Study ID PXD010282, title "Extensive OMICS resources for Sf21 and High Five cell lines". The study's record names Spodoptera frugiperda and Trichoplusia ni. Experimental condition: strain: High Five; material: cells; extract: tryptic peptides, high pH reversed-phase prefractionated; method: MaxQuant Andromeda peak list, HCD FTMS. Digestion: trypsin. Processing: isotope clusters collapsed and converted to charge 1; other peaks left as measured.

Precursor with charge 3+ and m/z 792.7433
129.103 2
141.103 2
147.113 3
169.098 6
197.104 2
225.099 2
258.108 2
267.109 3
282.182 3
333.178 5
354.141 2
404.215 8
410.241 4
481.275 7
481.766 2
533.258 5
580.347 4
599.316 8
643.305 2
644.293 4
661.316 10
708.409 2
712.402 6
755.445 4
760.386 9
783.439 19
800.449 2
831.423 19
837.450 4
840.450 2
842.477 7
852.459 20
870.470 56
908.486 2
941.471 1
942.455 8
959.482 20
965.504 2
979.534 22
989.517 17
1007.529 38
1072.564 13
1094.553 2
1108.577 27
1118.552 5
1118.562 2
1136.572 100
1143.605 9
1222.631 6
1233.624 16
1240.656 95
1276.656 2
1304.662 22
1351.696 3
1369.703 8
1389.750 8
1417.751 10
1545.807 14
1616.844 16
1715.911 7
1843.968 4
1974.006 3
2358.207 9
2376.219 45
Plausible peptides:
1. RLEAELASHEPAIQAVQEAGEK (confidence 99%)
Modifications: none
Monoisotopic mass: 2375.2081 Da
Mass error: -0.0 ppm
Explained intensity: 95%
Backbone bonds with an ion: 16 of 21
Peak identities:
| m/z | ion |
|---|---|
| 129.103 | y1-H2O |
| 141.103 | PA-CO internal |
| 147.113 | y1 |
| 169.098 | PA internal |
| 197.104 | SH-CO internal |
| 225.099 | SH internal |
| 258.108 | QE internal |
| 267.109 | HE internal |
| 282.182 | PAI internal |
| 333.178 | y3 |
| 354.141 | SHE internal |
| 404.215 | y4 |
| 410.241 | PAIQ internal |
| 481.275 | PAIQA internal |
| 533.258 | y5 |
| 580.347 | PAIQAV internal |
| 599.316 | b5 |
| 643.305 | y6-H2O |
| 644.293 | y6-NH3 |
| 661.316 | y6 |
| 712.402 | b6 |
| 755.445 | a7 |
| 760.386 | y7 |
| 783.439 | b7 |
| 831.423 | y8 |
| 842.477 | a8 |
| 852.459 | b8-H2O |
| 870.470 | b8 |
| 941.471 | y9-H2O |
| 942.455 | y9-NH3 |
| 959.482 | y9 |
| 979.534 | a9 |
| 989.517 | b9-H2O |
| 1007.529 | b9 |
| 1072.564 | y10 |
| 1108.577 | a10 |
| 1118.562 | b10-H2O |
| 1136.572 | b10 |
| 1143.605 | y11 |
| 1233.624 | b11 |
| 1240.656 | y12 |
| 1304.662 | b12 |
| 1351.696 | y13-H2O |
| 1369.703 | y13 |
| 1389.750 | a13 |
| 1417.751 | b13 |
| 1545.807 | b14 |
| 1616.844 | b15 |
| 1715.911 | b16 |
| 1843.968 | b17 |
| 2376.219 | precursor |